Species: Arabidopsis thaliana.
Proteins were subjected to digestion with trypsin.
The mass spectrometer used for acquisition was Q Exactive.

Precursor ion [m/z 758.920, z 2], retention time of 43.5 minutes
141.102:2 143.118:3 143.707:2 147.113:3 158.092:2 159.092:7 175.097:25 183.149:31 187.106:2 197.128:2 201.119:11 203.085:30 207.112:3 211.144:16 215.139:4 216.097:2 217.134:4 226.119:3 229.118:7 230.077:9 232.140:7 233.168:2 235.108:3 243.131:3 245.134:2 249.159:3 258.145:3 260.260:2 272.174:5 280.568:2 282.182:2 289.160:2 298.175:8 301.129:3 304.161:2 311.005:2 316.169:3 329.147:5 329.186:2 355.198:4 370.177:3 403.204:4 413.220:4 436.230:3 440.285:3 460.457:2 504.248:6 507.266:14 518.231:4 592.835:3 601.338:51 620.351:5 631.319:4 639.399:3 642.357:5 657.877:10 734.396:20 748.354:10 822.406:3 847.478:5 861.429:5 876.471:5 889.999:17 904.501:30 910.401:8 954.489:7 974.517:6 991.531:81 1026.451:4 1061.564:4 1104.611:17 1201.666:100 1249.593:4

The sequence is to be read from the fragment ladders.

Precursor at m/z 758.920 and 2+, hence neutral mass 1515.825 Da.

y-ion ladder, read starting at the C-terminus, from H2O plus a proton (19.018):
y2 289.160: +270.142 = a gap that may be N + R (this step gives no order)
y3 436.230: +147.070 = F
y4 507.266: +71.036 = A
y5 620.351: +113.085 = L/I
y6 734.396: +114.045 = N
y7 847.478: +113.082 = L/I
y8 904.501: +57.023 = G
y9 991.531: +87.030 = S
y10 1104.611: +113.080 = L/I
y11 1201.666: +97.055 = P
Difference between MH+ and the last y ion: 315.17 = an unread stretch

Series: b; read from: N-terminus; start: a proton (1.007):
b2 203.085: +202.078 = a gap that may be A + M, or C + V, or D + S, or T + T (this step gives no order)
b3 316.169: +113.084 = L/I
b4 413.220: +97.051 = P

That gives [gap 202.078]LPLSGLNLAF[gap 270.142]; these steps do not settle the rest. Mass does not tell L from I, so L stands for either.

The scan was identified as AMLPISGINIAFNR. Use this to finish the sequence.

AM weighs 202.078, for the gap of 202.078.
NR weighs 270.144, for the gap of 270.142.
The whole peptide comes to 1515.823 Da, against 1515.825 measured.

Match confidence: 0.99
Ions assigned: y1-NH3 158.09, int(LP-CO) 183.15, b2 203.09, int(LP) 211.14, int(ML-CO) 217.13, int(ML) 245.13, int(ISG) 258.15, y2 289.16, int(PIS) 298.18, b3 316.17, int(PISG) 355.20, b4 413.22, y3 436.23, y4 507.27, y11++ 601.34, y5 620.35, y12++ 657.88, y6 734.40, y7 847.48, y8 904.50, y9 991.53, y10 1104.61, y11 1201.67